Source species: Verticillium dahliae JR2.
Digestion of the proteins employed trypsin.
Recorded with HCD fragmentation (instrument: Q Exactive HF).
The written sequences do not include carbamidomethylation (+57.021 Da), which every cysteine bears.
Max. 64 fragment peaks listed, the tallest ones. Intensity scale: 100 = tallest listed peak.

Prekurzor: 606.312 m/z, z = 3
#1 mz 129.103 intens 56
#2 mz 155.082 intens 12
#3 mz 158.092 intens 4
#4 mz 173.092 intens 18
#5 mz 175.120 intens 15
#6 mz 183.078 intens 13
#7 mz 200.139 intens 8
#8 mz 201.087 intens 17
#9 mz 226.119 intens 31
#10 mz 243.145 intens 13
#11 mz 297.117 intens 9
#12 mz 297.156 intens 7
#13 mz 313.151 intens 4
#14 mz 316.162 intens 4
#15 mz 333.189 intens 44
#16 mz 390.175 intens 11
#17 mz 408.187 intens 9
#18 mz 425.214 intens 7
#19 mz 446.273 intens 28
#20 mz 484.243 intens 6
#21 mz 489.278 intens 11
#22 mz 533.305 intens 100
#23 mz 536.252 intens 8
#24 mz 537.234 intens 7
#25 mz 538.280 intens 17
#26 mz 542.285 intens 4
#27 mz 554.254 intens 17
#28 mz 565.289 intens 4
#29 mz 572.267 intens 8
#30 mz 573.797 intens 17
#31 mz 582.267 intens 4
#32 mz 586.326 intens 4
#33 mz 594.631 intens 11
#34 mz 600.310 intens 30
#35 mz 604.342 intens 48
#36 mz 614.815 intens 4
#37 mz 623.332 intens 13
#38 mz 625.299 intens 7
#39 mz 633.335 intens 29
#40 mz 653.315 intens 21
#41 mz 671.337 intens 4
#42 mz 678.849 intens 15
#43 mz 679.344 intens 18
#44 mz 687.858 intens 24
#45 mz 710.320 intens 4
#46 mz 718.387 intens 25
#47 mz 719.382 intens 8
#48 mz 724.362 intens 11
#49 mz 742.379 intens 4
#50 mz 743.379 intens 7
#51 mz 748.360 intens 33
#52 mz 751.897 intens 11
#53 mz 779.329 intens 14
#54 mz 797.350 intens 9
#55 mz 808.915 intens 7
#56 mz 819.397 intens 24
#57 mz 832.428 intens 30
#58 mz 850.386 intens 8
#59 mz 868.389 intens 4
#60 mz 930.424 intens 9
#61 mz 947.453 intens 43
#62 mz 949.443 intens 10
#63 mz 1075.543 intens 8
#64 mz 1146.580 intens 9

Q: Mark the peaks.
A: y1 +R 175.120; y3 +GT 333.189; y4 +I 446.273; y5 +S 533.305; y6 +A 604.342; y7 +N 718.387; y8 +N 832.428; y9 +D 947.453; y10 +K 1075.543; y10++ 538.280; y11 +A 1146.580; y11++ 573.797; y12++ +V 623.332; y13++ +E 687.858; y14++ +K 751.897; y15++ +N 808.915; b2 +EA 201.087; b5 +NKE 572.267; b6 +V 671.337; b7 +A 742.379; y1-NH3 158.092; y3-NH3 316.162; y6-H2O 586.326; y9-NH3 930.424; y11-NH3++ 565.289; y12-NH3++ 614.815; y13-H2O++ 678.849; y13-NH3++ 679.344; y14-NH3++ 743.379; b2-H2O 183.078; b3-H2O 297.117; b4-H2O 425.214; b5-H2O 554.254; b7-H2O 724.362; b9-H2O++ 484.243; a2 173.092; precursor-H2O+++ 600.310; internal AK 200.139; internal NK 243.145

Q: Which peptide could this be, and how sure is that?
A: EANKEVAKDNNASIGTR (almost certain, 99%)

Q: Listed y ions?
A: y1, y3, y4, y5, y6, y7, y8, y9, y10, y11, y12, y13, y14 and y15.

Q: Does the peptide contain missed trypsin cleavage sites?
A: 2, on the C-terminal side of K4 and K8.